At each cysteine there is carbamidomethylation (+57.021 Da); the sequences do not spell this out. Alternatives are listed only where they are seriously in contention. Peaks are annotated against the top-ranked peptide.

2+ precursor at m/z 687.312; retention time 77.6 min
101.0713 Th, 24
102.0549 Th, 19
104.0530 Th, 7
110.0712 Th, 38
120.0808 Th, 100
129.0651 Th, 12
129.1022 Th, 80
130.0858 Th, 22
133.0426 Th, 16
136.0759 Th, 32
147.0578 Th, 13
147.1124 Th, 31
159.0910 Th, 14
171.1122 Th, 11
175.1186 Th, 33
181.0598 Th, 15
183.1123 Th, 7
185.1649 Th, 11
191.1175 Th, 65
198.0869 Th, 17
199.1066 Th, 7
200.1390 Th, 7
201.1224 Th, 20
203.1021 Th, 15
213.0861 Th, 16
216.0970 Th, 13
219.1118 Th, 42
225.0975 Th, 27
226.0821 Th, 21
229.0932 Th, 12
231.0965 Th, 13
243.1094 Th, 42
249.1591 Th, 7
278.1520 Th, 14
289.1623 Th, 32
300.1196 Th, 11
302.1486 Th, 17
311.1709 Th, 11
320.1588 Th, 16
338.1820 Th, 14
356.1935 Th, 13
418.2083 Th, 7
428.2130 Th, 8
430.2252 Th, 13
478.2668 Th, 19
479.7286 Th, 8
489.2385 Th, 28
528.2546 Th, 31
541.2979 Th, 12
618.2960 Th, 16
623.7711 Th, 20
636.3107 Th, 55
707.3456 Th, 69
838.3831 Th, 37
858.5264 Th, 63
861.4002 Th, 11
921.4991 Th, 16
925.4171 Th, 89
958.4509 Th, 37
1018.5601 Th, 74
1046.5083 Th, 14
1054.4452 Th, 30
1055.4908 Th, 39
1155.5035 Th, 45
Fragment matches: 102.05 -> imm E; 104.05 -> imm M; 120.08 -> imm F; 175.12 -> y1+; 191.12 -> a2+; 203.10 -> internal TE-CO; 213.09 -> internal TE-H2O; 219.11 -> b2+; 231.10 -> internal TE; 289.16 -> y2+; 302.15 -> b3-H2O+; 320.16 -> b3+; 418.21 -> y3+; 489.24 -> y4+; 618.30 -> y5-H2O+; 636.31 -> y5+; 707.35 -> y6+; 838.38 -> y7+; 925.42 -> y8+; 1155.50 -> y10+
ID: AFTESMAFAENR, 99%
PTMs: none
Formula: C59H88N16O20S
Theoretical neutral mass: 1372.6082 Da
Share of listed intensity explained: 43%
Cleavages seen: 10 of 11
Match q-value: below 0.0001
Taxon: Mytilus edulis
Residues whose order the peaks leave open: A1-F2

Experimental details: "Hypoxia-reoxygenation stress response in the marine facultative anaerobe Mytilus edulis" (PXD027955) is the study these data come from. The material is from Mytilus edulis. The peptides result from digestion with trypsin. These spectra were measured on Q Exactive.